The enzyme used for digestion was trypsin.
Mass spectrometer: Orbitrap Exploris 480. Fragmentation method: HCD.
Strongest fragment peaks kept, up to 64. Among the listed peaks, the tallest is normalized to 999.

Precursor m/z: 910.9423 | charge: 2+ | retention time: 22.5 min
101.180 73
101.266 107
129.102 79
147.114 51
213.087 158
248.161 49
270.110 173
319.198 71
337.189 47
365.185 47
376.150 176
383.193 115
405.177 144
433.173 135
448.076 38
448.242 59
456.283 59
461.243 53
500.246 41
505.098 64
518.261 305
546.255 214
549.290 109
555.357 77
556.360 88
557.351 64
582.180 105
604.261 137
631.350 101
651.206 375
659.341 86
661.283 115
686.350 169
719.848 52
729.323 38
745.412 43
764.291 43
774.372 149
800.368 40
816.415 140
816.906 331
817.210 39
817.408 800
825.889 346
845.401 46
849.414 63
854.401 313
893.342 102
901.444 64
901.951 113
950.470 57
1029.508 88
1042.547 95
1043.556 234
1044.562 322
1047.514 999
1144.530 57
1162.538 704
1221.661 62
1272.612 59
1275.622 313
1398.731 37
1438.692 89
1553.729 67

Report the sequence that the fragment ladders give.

In neutral form, the 2+ precursor at m/z 910.9423 has a mass of 1819.870 Da.

Beginning at water plus a proton (19.018), read the y ions from the C-terminus:
y1 147.114: +128.096 = K
y2 248.161: +101.047 = T
y3 319.198: +71.037 = A
y4 448.242: +129.044 = E
y5 549.290: +101.048 = T
y6 686.350: +137.060 = H
y7 849.414: +163.064 = Y
y8 950.470: +101.056 = T
y9 1047.514: +97.044 = P
y10 1162.538: +115.024 = D
y11 1275.622: +113.084 = L/I
y12 1438.692: +163.070 = Y
y13 1553.729: +115.037 = D
Last y -> MH+ (whole peptide): 267.15 = a gap, not read here

b ions: N-terminus first, starting mass one proton (1.007):
b ion 383.193: +382.186 = a gap, not read here
b ion 546.255: +163.062 = Y
b ion 659.341: +113.086 = L/I
b ion 774.372: +115.031 = D

Combined: [267.15 Da]DYLDPTYHTEATK. These steps give only the mass of each gap. L = Leu or Ile.

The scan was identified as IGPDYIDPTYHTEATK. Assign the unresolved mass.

IGP accounts for the 267.15 gap (calc. 267.158).
Total: 1819.863 Da calculated, 1819.870 Da from the precursor.

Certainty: almost certain, 99%
Labelled peaks: y9 (1047.514) | y10 (1162.538) | y14^2 (825.889) | y15^2 (854.401) | y11 (1275.622) | a5 (518.261) | b5 (546.255) | int(PDY) (376.150) | int(GPD) (270.110) | y6 (686.350) | int(PD) (213.087) | b7 (774.372) | int(PDYID) (604.261) | int(GPDY) (433.173) | b4 (383.193) | y5 (549.290) | a6 (631.350) | y12 (1438.692) | y9-H2O (1029.508) | b6 (659.341) | y1-H2O (129.102) | y3 (319.198) | y13 (1553.729) | y7 (849.414) | y4 (448.242) | y8 (950.470) | y10-H2O (1144.530) | y12^2 (719.848) | y1 (147.114) | y2 (248.161) | b4-H2O (365.185) | y15-H2O^2 (845.401) | int(PTYHTE) (729.323)